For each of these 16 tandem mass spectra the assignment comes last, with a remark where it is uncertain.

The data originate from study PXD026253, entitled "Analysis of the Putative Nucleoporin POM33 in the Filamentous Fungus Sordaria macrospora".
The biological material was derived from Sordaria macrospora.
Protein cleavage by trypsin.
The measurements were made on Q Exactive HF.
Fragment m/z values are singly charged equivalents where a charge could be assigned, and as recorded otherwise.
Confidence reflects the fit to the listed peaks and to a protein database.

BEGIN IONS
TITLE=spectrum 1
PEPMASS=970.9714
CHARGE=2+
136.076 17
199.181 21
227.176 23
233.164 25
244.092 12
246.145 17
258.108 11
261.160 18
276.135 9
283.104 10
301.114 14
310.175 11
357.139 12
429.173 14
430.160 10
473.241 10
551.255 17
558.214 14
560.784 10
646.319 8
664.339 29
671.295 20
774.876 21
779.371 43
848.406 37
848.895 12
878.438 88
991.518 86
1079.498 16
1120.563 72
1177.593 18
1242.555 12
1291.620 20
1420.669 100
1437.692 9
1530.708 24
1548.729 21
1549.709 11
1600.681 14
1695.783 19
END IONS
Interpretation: ILIDNEYSQDYLYYK isolated at M+1, high
Chemical formula: C91H130N18O29; Intensity explained: 15%; Bonds covered: 6 of 14; Protein's organism: Sordaria macrospora
Ion assignments: Y immonium (136.076), a2 (199.181), b2 (227.176), y2 (310.175), y3 (473.241), y8 (1079.498), y9 (1242.555), y12 (1600.681), y13-H2O (1695.783)

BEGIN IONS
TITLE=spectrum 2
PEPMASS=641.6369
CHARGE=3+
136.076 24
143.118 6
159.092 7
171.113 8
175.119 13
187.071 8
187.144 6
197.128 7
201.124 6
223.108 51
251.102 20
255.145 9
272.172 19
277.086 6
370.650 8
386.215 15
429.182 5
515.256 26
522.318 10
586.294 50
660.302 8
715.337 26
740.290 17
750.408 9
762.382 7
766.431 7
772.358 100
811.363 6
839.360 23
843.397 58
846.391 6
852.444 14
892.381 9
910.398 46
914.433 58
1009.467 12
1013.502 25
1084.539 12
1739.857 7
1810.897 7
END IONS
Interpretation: SYGGVEM(ox)VAVAAGEAENPR, very high
Chemical formula: C80H127N23O30S; Precursor mass error: +2.5 ppm; Intensity explained: 85%; Bonds covered: 13 of 18; Protein's organism: Sordaria macrospora
Ion assignments: Y immonium (136.076), int(VA-CO) (143.118), int(VA) (171.113), y1 (175.119), int(GE) (187.071), a2 (223.108), b2 (251.102), y2-NH3 (255.145), y2 (272.172), int(EM(ox)) (277.086), y3 (386.215), y4 (515.256), y5 (586.294), y6 (715.337), b7 (740.290), y7 (772.358), a8 (811.363), b8 (839.360), y8 (843.397), b9-H2O (892.381), b9 (910.398), y9 (914.433), b10 (1009.467), y10 (1013.502), y11 (1084.539)

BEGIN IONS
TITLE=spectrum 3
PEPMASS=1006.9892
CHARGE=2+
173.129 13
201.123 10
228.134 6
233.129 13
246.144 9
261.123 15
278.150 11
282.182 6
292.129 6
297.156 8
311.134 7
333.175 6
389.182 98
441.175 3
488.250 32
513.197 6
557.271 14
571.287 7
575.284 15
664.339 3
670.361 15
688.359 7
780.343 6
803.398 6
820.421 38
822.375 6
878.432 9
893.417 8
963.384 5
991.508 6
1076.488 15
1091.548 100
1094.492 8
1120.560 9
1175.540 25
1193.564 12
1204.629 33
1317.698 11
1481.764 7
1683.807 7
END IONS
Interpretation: EAQSDYILPFTNEQLSR isolated at M+2, low
Ion assignments: b3-H2O (311.134), b5-H2O (513.197), y9 (1091.548), y10 (1204.629), y11 (1317.698)

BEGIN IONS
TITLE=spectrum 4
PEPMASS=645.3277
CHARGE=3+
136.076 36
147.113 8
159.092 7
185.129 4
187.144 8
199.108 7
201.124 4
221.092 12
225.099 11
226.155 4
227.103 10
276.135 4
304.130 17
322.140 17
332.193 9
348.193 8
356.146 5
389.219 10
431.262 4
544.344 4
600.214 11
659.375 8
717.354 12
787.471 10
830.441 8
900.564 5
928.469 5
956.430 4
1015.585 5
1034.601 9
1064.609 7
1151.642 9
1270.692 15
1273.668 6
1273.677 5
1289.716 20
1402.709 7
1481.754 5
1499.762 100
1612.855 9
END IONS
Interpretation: YGTLPEEEDIKDIVGQK, very high
Chemical formula: C85H136N20O31; Precursor mass error: -3.5 ppm; Intensity explained: 65%; Bonds covered: 12 of 16; Protein's organism: Sordaria macrospora
Ion assignments: Y immonium (136.076), y1 (147.113), int(PE-CO) (199.108), b2 (221.092), int(PE) (227.103), b3-H2O (304.130), b3 (322.140), y3 (332.193), int(PEE) (356.146), y4 (431.262), y5 (544.344), int(PEEED) (600.214), y6 (659.375), y7 (787.471), y9 (1015.585), y11 (1273.668), y12 (1402.709), y13-H2O (1481.754), y13 (1499.762), y14 (1612.855)

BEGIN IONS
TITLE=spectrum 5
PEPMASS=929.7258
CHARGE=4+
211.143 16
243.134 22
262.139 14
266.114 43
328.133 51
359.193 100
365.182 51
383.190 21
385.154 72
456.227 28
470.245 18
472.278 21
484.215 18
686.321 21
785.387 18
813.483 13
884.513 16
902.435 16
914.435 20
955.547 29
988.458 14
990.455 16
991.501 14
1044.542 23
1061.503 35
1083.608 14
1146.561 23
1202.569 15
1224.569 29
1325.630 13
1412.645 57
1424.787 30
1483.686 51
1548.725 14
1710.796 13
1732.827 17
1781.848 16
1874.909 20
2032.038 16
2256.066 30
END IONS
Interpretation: IEGQSSGLSAYKDDPLAAATSLDPLMQAALEVIPDK isolated at M+1, high
Chemical formula: C162H264N40O57S; Intensity explained: 32%; Bonds covered: 13 of 35; Protein's organism: Sordaria macrospora
Ion assignments: b2 (243.134), y2 (262.139), y3 (359.193), int(PLMQ) (470.245), y4 (472.278), y7 (813.483), y8 (884.513), b18²⁺ (902.435), y9 (955.547), y10 (1083.608), y13 (1424.787), b15 (1548.725), b17 (1732.827), b19 (1874.909)

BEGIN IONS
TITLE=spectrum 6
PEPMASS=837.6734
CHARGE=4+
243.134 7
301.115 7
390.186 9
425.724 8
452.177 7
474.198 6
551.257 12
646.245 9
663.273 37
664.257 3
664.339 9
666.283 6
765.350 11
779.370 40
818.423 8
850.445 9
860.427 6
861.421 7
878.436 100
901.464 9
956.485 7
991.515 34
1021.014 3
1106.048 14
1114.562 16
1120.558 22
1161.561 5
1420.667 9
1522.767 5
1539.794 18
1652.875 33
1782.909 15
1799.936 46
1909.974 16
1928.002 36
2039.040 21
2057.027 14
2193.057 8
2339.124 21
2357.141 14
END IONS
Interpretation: IEQQFQAFKEGFH(cam)ELIPQDLINVFDER, very low / IEQQFQAFKE(cam)GFHELIPQDLINVFDER, very low / IEQQFQAFKEGFHE(cam)LIPQDLINVFDER, very low
The site of the modification is ambiguous.
Ion assignments for the first candidate: b2 (243.134), y6²⁺ (390.186), y11-H2O²⁺ (664.339), y6 (779.370), y22³⁺ (901.464), b18-NH3²⁺ (1106.048), b18²⁺ (1114.562), b25²⁺ (1522.767)

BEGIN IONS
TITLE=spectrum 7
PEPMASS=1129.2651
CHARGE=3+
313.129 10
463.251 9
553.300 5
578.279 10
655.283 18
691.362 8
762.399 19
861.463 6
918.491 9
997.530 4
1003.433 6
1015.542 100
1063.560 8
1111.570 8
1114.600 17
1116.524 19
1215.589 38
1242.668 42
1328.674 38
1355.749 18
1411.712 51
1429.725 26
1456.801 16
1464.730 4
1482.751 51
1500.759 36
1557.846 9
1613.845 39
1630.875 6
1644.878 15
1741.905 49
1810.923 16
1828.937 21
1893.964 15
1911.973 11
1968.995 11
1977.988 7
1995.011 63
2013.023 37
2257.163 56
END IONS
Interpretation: (fo)-HFINDPNHLVLTALQSTTLLNPGVALDTTNK, high
Chemical formula: C150H241N41O48; Precursor mass error: +1.7 ppm; Intensity explained: 81%; Bonds covered: 21 of 30; Protein's organism: Sordaria macrospora
Ion assignments: b2 (313.129), y4 (463.251), int(PGVALD) (553.300), y5 (578.279), b5 (655.283), y6 (691.362), y7 (762.399), y8 (861.463), y9 (918.491), y10-H2O (997.530), b8 (1003.433), y10 (1015.542), b19-H2O²⁺ (1063.560), y11-H2O (1111.570), b9 (1116.524), b10 (1215.589), y12 (1242.668), b11 (1328.674), y13 (1355.749), b12-H2O (1411.712), b12 (1429.725), y14 (1456.801), b13-H2O (1482.751), b13 (1500.759), y15 (1557.846), b14 (1613.845), y16 (1644.878), b15 (1741.905), b16-H2O (1810.923), b16 (1828.937), b17-H2O (1911.973), b18-H2O (2013.023)

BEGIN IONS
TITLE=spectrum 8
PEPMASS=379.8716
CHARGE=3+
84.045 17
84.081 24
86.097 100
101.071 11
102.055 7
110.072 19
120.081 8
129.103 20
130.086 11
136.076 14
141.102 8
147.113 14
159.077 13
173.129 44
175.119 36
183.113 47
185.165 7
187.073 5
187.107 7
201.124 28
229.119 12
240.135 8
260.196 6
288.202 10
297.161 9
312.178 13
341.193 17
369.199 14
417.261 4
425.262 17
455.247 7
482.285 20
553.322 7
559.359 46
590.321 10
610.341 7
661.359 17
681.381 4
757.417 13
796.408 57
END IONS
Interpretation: EVIDAQLH(cam)R, moderate
Ion assignments: E-H2O immonium (84.045), L/I immonium (86.097), Q immonium (101.071), a1 (102.055), H immonium (110.072), int(DA-CO) (159.077), y1 (175.119), int(DA) (187.073), a2 (201.124), b2 (229.119), y4-NH3²⁺ (297.161), y5²⁺ (341.193), y2 (369.199), y7²⁺ (455.247), y3 (482.285), y4 (610.341), y5 (681.381), y6 (796.408)

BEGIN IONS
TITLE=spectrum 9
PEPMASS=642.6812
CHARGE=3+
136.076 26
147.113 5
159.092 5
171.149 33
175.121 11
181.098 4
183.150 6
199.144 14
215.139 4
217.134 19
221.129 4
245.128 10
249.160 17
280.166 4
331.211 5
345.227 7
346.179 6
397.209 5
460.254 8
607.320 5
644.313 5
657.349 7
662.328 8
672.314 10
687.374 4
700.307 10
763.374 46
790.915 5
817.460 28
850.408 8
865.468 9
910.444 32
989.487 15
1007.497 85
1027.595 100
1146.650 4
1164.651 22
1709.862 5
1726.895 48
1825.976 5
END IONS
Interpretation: VVFNTEAHPLPIFEVGR isolated at M+1, high / VVFN(deam)TEAHPLPIFEVGR, very low
The 1 Da shift has two readings: isotope or deamidation.
Chemical formula: C90H137N23O24; Intensity explained: 44%; Bonds covered: 9 of 16; Protein's organism: Sordaria macrospora
Ion assignments for the first candidate: a2 (171.149), y1 (175.121), b2 (199.144), y3 (331.211), b4 (460.254), y5 (607.320), y7 (817.460), y9 (1027.595), y10-H2O (1146.650), y10 (1164.651), y15-NH3 (1709.862), y15 (1726.895), y16 (1825.976)

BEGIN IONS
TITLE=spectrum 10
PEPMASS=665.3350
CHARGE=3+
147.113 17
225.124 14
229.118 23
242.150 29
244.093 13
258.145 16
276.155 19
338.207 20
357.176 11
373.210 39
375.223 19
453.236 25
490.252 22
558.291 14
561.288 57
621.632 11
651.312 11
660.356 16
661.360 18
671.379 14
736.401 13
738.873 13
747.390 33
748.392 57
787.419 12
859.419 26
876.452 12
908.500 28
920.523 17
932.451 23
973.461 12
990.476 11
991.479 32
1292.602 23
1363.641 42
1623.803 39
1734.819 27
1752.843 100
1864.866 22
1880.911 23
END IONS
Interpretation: IQEFLANEENILANPEK with a sodium ion in place of a proton (+21.982 Da); the site is not settled, high
Protein's organism: Sordaria macrospora
Ion assignments: y1 (147.113), b2-NH3 (225.124), b2 (242.150), int(NE) (244.093), y2-H2O (258.145), y2 (276.155), y3 (373.210), y5 (558.291), y6 (671.379), y13²⁺ (738.873), y16-NH3²⁺ (932.451), y11 (1292.602), y12 (1363.641), y14 (1623.803), y15-H2O (1734.819), y15 (1752.843), y16 (1880.911)

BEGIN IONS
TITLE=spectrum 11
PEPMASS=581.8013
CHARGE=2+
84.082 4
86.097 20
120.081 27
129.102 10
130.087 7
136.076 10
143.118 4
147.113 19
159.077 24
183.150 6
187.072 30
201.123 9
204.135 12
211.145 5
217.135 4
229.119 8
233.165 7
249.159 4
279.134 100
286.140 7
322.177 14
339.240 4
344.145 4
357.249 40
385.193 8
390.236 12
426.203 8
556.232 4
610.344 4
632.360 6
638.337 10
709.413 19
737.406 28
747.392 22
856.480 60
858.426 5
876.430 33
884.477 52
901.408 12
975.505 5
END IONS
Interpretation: NNRPGVVFPY, low
Ion assignments: F immonium (120.081), Y immonium (136.076), y2 (279.134), b3 (385.193), y3 (426.203), a6 (610.344), b6 (638.337), a7 (709.413), b7 (737.406), a8 (856.480), b8 (884.477)

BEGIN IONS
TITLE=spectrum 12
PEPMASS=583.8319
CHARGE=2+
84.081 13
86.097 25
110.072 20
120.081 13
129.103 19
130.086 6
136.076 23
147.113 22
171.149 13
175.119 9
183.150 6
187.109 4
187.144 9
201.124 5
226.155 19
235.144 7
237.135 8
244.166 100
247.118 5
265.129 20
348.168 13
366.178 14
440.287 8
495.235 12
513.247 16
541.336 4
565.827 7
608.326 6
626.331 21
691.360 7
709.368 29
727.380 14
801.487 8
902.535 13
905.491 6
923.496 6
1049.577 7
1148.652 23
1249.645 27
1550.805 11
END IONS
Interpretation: (fo)-VHTFLTPVPK, high
Chemical formula: C56H87N13O14; Precursor mass error: -0.3 ppm; Intensity explained: 74%; Bonds covered: 7 of 9; Protein's organism: Sordaria macrospora
Ion assignments: K-NH3 immonium (84.081), L/I immonium (86.097), H immonium (110.072), F immonium (120.081), y1-H2O (129.103), y1-NH3 (130.086), y1 (147.113), y2-H2O (226.155), a2 (237.135), y2 (244.166), b2-H2O (247.118), b2 (265.129), b3-H2O (348.168), b3 (366.178), y4 (440.287), b4-H2O (495.235), b4 (513.247), y5 (541.336), b5-H2O (608.326), b5 (626.331), b6-H2O (709.368), b6 (727.380), y7 (801.487), y8 (902.535), b8-H2O (905.491), b8 (923.496)

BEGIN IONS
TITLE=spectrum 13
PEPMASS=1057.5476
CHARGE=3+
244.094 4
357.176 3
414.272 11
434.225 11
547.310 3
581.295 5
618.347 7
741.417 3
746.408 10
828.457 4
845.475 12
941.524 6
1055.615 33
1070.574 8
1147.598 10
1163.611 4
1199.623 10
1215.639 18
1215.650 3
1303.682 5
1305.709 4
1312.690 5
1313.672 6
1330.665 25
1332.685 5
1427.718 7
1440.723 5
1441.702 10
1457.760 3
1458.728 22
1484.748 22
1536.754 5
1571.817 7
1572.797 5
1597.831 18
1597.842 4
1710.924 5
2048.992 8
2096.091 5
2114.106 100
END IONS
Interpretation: KLSPSDLSLEELDGLLQDC(cam)PIVQALSAEK isolated at M+2, very high
Chemical formula: C137H230N34O49S; Intensity explained: 58%; Bonds covered: 18 of 28; Protein's organism: Sordaria macrospora
Ion assignments: int(QD) (244.094), int(LQD) (357.176), y4 (434.225), y5 (547.310), y6 (618.347), b7 (741.417), y7 (746.408), b8 (828.457), y8 (845.475), b9 (941.524), y10 (1055.615), b10 (1070.574), b11 (1199.623), y11 (1215.639), b12 (1312.690), y12 (1330.665), b13 (1427.718), y13-H2O (1440.723), y13-NH3 (1441.702), y13 (1458.728), b14 (1484.748), y14 (1571.817), b15 (1597.831), b16 (1710.924)

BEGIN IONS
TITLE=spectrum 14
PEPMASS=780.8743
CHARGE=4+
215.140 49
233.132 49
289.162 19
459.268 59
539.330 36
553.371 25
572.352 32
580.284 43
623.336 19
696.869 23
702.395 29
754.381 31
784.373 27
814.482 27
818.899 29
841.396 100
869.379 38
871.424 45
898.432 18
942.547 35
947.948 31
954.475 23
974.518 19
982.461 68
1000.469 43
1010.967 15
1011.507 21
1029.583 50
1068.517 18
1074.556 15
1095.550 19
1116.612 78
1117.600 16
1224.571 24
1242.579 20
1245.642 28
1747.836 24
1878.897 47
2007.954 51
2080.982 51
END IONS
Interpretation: EIETYHNLLEGGQEDFESSGAGK(cam)IGLGGR, moderate
Ion assignments: a2 (215.140), y3 (289.162), y5 (459.268), y6 (572.352), y13²⁺ (623.336), y14²⁺ (696.869), y15²⁺ (754.381), y8 (814.482), y16²⁺ (818.899), b7-H2O (869.379), y10 (942.547), b8-H2O (982.461), b8 (1000.469), y11 (1029.583), b9-H2O (1095.550), y12 (1116.612), b10-H2O (1224.571), y13 (1245.642), y17-NH3 (1747.836), y19 (1878.897), y20 (2007.954)

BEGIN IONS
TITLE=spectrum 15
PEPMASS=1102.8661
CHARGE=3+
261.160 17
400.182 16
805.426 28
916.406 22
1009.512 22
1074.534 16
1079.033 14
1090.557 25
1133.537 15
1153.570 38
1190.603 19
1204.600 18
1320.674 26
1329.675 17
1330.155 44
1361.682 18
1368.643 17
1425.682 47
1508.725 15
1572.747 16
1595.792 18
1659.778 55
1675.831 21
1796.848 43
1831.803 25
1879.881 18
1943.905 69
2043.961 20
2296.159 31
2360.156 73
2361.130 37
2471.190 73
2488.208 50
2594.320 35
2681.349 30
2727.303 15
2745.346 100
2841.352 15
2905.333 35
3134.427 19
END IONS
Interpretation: VADNC(cam)SGLQGFLVFHSFGGGTGSGFGALLM(ox)ER isolated at M+2, high
Chemical formula: C145H218N40O45S2; Intensity explained: 70%; Bonds covered: 15 of 31; Protein's organism: Sordaria macrospora
Ion assignments: int(FL) (261.160), b4 (400.182), y7 (805.426), y9 (1009.512), y11 (1153.570), y26²⁺ (1329.675), y15-CH4SO (1361.682), y14 (1368.643), y15 (1425.682), b14 (1508.725), y16 (1572.747), y17 (1659.778), y18 (1796.848), b17 (1879.881), y19 (1943.905), y23-CH4SO (2296.159), y23 (2360.156), y24-NH3 (2471.190), y24 (2488.208), y26-CH4SO (2594.320), y27-CH4SO (2681.349), y27-H2O (2727.303), y27 (2745.346), y30 (3134.427)

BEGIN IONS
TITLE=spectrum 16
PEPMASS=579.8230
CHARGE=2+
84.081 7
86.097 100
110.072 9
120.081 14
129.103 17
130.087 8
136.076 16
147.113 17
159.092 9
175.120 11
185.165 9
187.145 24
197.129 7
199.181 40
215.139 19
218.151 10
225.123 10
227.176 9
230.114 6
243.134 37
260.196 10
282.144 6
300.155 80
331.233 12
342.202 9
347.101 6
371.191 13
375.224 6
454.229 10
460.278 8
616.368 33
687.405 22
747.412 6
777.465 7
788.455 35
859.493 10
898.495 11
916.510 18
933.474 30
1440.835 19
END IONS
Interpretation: (fo)-TLGATAGVELAK, moderate / T(fo)LGATAGVELAK, very low
The site of the modification is ambiguous.
Protein's organism: Sordaria macrospora
Ion assignments for the first candidate: K-NH3 immonium (84.081), L/I immonium (86.097), y1-H2O (129.103), y1-NH3 (130.087), y1 (147.113), a2 (215.139), y2 (218.151), b2-H2O (225.123), int(GAT) (230.114), b2 (243.134), b3-H2O (282.144), b3 (300.155), y3 (331.233), int(VEL) (342.202), b4 (371.191), b5-H2O (454.229), y4 (460.278), y6 (616.368), y7 (687.405), y8 (788.455), y9 (859.493), y10-H2O (898.495), y10 (916.510)